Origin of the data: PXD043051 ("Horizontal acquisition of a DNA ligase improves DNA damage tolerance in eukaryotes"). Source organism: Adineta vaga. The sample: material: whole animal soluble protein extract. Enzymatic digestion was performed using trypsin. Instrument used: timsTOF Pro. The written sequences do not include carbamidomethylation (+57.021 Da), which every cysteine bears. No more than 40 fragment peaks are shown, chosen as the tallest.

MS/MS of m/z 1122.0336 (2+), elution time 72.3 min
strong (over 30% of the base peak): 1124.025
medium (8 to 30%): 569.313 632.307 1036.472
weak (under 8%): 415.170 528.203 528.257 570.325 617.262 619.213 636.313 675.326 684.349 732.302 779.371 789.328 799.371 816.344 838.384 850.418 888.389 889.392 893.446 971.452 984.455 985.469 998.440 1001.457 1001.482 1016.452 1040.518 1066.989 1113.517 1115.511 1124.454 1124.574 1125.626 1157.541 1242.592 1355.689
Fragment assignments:
569.313: y5
684.349: y6
1040.518: y9
1242.592: y11
1355.689: y12
619.213: b5
732.302: b6
789.328: b7
888.389: b8
1001.482: b9
984.455: b9-NH3
1113.517: parent-NH3²⁺
Proposed peptide: DNTQCLGVIAMNLEDGSLHR
Est. probability: 45%
Not ruled out: DNTQCIGVIAMNLEDGSLHR 45%
Mass alone cannot separate the I and L versions.
Precursor neutral mass: 2242.053 Da